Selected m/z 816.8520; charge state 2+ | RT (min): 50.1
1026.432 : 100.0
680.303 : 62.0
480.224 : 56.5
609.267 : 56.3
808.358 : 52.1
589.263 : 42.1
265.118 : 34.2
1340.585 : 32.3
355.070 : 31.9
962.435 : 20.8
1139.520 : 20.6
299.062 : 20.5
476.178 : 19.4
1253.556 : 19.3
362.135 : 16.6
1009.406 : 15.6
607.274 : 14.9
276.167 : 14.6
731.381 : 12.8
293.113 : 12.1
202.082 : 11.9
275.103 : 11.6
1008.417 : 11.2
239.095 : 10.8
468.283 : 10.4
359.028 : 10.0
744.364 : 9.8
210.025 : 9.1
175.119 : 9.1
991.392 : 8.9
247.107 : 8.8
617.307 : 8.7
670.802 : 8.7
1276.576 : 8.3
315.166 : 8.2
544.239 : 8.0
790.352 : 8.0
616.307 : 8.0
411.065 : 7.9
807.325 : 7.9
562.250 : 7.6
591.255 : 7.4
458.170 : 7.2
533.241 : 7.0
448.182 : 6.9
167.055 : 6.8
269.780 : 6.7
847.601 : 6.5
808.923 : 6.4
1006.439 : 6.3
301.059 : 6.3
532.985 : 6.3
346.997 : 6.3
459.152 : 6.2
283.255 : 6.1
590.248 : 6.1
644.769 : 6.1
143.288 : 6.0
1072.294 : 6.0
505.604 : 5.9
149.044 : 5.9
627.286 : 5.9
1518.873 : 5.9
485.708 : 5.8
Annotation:
1026.432: y8
680.303: y6
480.224: y4
609.267: y5
808.358: y7
589.263: b5-H2O
265.118: a2
1340.585: y11
962.435: y8-CH4SO
1139.520: y9
476.178: b4-H2O
1253.556: y10
362.135: b3-H2O
1009.406: y8-NH3
607.274: b5
276.167: y2
293.113: b2
202.082: int(SN)
275.103: b2-H2O
1008.417: y8-H2O
744.364: y7-CH4SO
175.119: y1
670.802: y11++
315.166: int(SNL)
790.352: y7-H2O
616.307: y6-CH4SO
807.325: b6-H2O
591.255: y5-H2O
1006.439: b8-H2O
590.248: b5-NH3
627.286: y10++
Proposed peptide: EYSNLW[Dioxidation]QAEGM[Oxidation]TR
ID confidence: 90%
Mods: dioxidation on W6 and oxidation on M11 | Monoisotopic mass: 1631.6886 Da | Mass error: +0.5 ppm | Explained intensity: 71% | Protein: Phospho-2-dehydro-3-deoxyheptonate aldolase (aroF, A0A916NUH4) | Location: 74-86 | Taxon: Dehalococcoides mccartyi | Precursor neutral mass: 1631.689 Da

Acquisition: The origin of the sample is Dehalococcoides mccartyi CBDB1. The sample: strain: CBDB1; material: cells; medium: carbonate-buffered synthetic medium with acetate, hydrogen and 1,2,3-trichlorobenzene. Enzymatic digestion was performed using trypsin.